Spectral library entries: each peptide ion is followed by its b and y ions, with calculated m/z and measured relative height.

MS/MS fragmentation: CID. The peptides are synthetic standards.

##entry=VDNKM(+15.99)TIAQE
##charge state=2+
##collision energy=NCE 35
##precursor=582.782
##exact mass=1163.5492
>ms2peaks
x:276.119; rel:0.15; assignment:y2
x:329.146; rel:0.02; assignment:b3
x:347.156; rel:0.34; assignment:y3
x:409.707; rel:0.01; assignment:b7^2+
x:445.226; rel:0.04; assignment:b8^2+
x:457.241; rel:0.07; assignment:b4
x:460.240; rel:0.22; assignment:y4
x:475.734; rel:0.08; assignment:y8^2+
x:509.255; rel:1.00; assignment:b9^2+
x:533.248; rel:0.06; assignment:y9^2+
x:561.288; rel:0.16; assignment:y5
x:604.276; rel:0.10; assignment:b5
x:705.324; rel:0.11; assignment:b6
x:708.323; rel:0.06; assignment:y6
x:818.408; rel:0.90; assignment:b7
x:836.418; rel:0.02; assignment:y7
x:889.445; rel:0.51; assignment:b8
x:950.461; rel:0.12; assignment:y8
x:1017.503; rel:0.10; assignment:b9
x:1065.488; rel:0.03; assignment:y9
//

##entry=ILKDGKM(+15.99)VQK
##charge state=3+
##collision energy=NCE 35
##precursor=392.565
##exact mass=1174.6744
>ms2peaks
x:147.113; rel:0.06; assignment:y1
x:227.175; rel:0.19; assignment:b2
x:261.141; rel:0.02; assignment:y4^2+
x:275.171; rel:0.02; assignment:y2
x:325.189; rel:0.02; assignment:y5^2+
x:328.211; rel:0.04; assignment:b6^2+
x:353.699; rel:1.00; assignment:y6^2+
x:355.270; rel:0.14; assignment:b3
x:374.240; rel:0.10; assignment:y3
x:401.728; rel:0.03; assignment:b7^2+
x:411.213; rel:0.22; assignment:y7^2+
x:451.262; rel:0.03; assignment:b8^2+
x:470.297; rel:0.37; assignment:b4
x:475.260; rel:0.96; assignment:y8^2+
x:515.292; rel:0.12; assignment:b9^2+
x:521.275; rel:0.09; assignment:y4
x:527.319; rel:0.01; assignment:b5
x:531.802; rel:0.97; assignment:y9^2+
x:655.414; rel:0.03; assignment:b6
x:706.392; rel:0.10; assignment:y6
x:821.419; rel:0.15; assignment:y7
//

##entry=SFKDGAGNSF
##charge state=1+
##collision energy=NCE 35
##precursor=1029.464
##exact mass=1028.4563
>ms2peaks
x:363.203; rel:0.04; assignment:b3
x:424.183; rel:0.02; assignment:y4
x:478.230; rel:0.30; assignment:b4
x:495.220; rel:0.02; assignment:y5
x:535.251; rel:0.15; assignment:b5
x:552.241; rel:0.16; assignment:y6
x:606.288; rel:0.55; assignment:b6
x:663.310; rel:0.21; assignment:b7
x:667.268; rel:0.27; assignment:y7
x:777.353; rel:0.76; assignment:b8
x:795.363; rel:1.00; assignment:y8
x:864.385; rel:0.62; assignment:b9
x:942.432; rel:0.06; assignment:y9
//

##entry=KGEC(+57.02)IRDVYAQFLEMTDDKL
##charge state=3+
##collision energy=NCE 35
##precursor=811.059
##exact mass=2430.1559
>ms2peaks
x:260.197; rel:0.05; assignment:y2
x:372.695; rel:0.02; assignment:b6^2+
x:375.224; rel:0.13; assignment:y3
x:426.194; rel:0.01; assignment:y7^2+
x:430.208; rel:0.11; assignment:b7^2+
x:479.742; rel:0.05; assignment:b8^2+
x:490.251; rel:0.06; assignment:y4
x:556.271; rel:0.03; assignment:y9^2+
x:561.274; rel:0.10; assignment:b9^2+
x:588.281; rel:0.05; assignment:b5
x:591.298; rel:0.14; assignment:y5
x:596.793; rel:0.19; assignment:b10^2+
x:620.300; rel:0.01; assignment:y10^2+
x:655.818; rel:0.02; assignment:y11^2+
x:660.822; rel:0.40; assignment:b11^2+
x:722.339; rel:0.25; assignment:y6
x:734.356; rel:0.50; assignment:b12^2+
x:737.350; rel:0.07; assignment:y12^2+
x:744.382; rel:0.03; assignment:b6
x:786.884; rel:0.02; assignment:y13^2+
x:790.898; rel:0.52; assignment:b13^2+
x:851.382; rel:0.26; assignment:y7
x:855.419; rel:0.55; assignment:b14^2+
x:859.409; rel:0.05; assignment:b7
x:920.940; rel:0.36; assignment:b15^2+
x:922.448; rel:0.15; assignment:y15^2+
x:958.477; rel:0.08; assignment:b8
x:964.466; rel:0.30; assignment:y8
x:971.464; rel:0.19; assignment:b16^2+
x:978.990; rel:0.03; assignment:y16^2+
x:1028.977; rel:0.78; assignment:b17^2+
x:1059.006; rel:0.08; assignment:y17^2+
x:1086.490; rel:1.00; assignment:b18^2+
x:1111.534; rel:0.21; assignment:y9
x:1121.541; rel:0.09; assignment:b9
x:1123.527; rel:0.07; assignment:y18^2+
x:1150.538; rel:0.19; assignment:b19^2+
x:1152.038; rel:0.41; assignment:y19^2+
x:1192.578; rel:0.11; assignment:b10
x:1239.593; rel:0.05; assignment:y10
x:1310.630; rel:0.06; assignment:y11
x:1320.636; rel:0.06; assignment:b11
x:1467.705; rel:0.02; assignment:b12
x:1473.693; rel:0.02; assignment:y12
x:1572.761; rel:0.03; assignment:y13
//

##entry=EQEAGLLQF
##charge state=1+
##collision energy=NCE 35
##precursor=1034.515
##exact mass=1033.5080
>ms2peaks
x:294.145; rel:0.02; assignment:y2
x:407.229; rel:0.04; assignment:y3
x:458.188; rel:0.01; assignment:b4
x:515.210; rel:0.03; assignment:b5
x:520.313; rel:0.02; assignment:y4
x:577.334; rel:0.12; assignment:y5
x:628.294; rel:0.34; assignment:b6
x:648.372; rel:0.20; assignment:y6
x:741.378; rel:0.82; assignment:b7
x:777.414; rel:0.19; assignment:y7
x:869.436; rel:1.00; assignment:b8
//

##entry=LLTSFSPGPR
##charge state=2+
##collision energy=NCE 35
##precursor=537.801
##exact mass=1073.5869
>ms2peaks
x:175.119; rel:0.02; assignment:y1
x:227.175; rel:0.31; assignment:b2
x:272.172; rel:0.02; assignment:y2
x:328.223; rel:0.09; assignment:b3
x:329.193; rel:0.03; assignment:y3
x:374.193; rel:0.04; assignment:y7^2+
x:415.255; rel:0.14; assignment:b4
x:424.717; rel:0.22; assignment:y8^2+
x:426.246; rel:0.24; assignment:y4
x:481.259; rel:0.09; assignment:y9^2+
x:513.278; rel:0.38; assignment:y5
x:562.324; rel:0.12; assignment:b5
x:649.356; rel:0.12; assignment:b6
x:660.346; rel:0.22; assignment:y6
x:746.408; rel:0.02; assignment:b7
x:747.378; rel:0.20; assignment:y7
x:803.430; rel:0.01; assignment:b8
x:848.426; rel:1.00; assignment:y8
x:900.483; rel:0.02; assignment:b9
x:961.510; rel:0.02; assignment:y9
//

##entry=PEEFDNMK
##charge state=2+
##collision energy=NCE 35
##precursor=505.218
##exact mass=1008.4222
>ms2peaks
x:147.113; rel:0.03; assignment:y1
x:227.103; rel:0.28; assignment:b2
x:278.153; rel:0.02; assignment:y2
x:327.649; rel:0.02; assignment:y5^2+
x:356.145; rel:0.14; assignment:b3
x:392.196; rel:0.23; assignment:y3
x:618.241; rel:0.20; assignment:b5
x:654.292; rel:0.32; assignment:y5
x:732.284; rel:0.04; assignment:b6
x:783.334; rel:1.00; assignment:y6
x:863.324; rel:0.05; assignment:b7
x:912.377; rel:0.37; assignment:y7
//

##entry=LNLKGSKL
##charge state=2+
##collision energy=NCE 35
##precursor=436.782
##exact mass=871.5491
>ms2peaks
x:132.102; rel:0.04; assignment:y1
x:228.134; rel:0.49; assignment:b2
x:260.197; rel:0.04; assignment:y2
x:323.218; rel:0.06; assignment:y6^2+
x:341.218; rel:0.11; assignment:b3
x:347.229; rel:0.02; assignment:y3
x:371.235; rel:0.24; assignment:b7^2+
x:380.240; rel:1.00; assignment:y7^2+
x:404.250; rel:0.31; assignment:y4
x:469.313; rel:0.02; assignment:b4
x:526.335; rel:0.02; assignment:b5
x:532.345; rel:0.33; assignment:y5
x:613.367; rel:0.07; assignment:b6
x:645.429; rel:0.50; assignment:y6
x:741.462; rel:0.17; assignment:b7
x:759.472; rel:0.25; assignment:y7
//

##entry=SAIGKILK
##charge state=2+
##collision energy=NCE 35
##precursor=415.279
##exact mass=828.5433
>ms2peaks
x:147.113; rel:0.08; assignment:y1
x:159.076; rel:0.16; assignment:b2
x:260.197; rel:0.04; assignment:y2
x:272.160; rel:0.07; assignment:b3
x:329.182; rel:0.02; assignment:b4
x:336.244; rel:1.00; assignment:y6^2+
x:342.226; rel:0.01; assignment:b7^2+
x:371.763; rel:0.17; assignment:y7^2+
x:373.281; rel:0.05; assignment:y3
x:457.277; rel:0.02; assignment:b5
x:501.376; rel:0.04; assignment:y4
x:558.397; rel:0.69; assignment:y5
x:570.361; rel:0.06; assignment:b6
x:671.481; rel:0.56; assignment:y6
x:683.445; rel:0.21; assignment:b7
x:742.519; rel:0.01; assignment:y7
//

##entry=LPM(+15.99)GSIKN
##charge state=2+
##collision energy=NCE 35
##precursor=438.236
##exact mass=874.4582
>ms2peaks
x:261.156; rel:0.25; assignment:y2
x:333.168; rel:0.08; assignment:y6^2+
x:372.210; rel:0.08; assignment:b7^2+
x:381.694; rel:0.75; assignment:y7^2+
x:415.201; rel:0.08; assignment:b4
x:518.293; rel:0.08; assignment:y5
x:615.317; rel:1.00; assignment:b6
x:665.329; rel:0.08; assignment:y6
x:743.412; rel:0.12; assignment:b7
x:762.381; rel:0.04; assignment:y7
//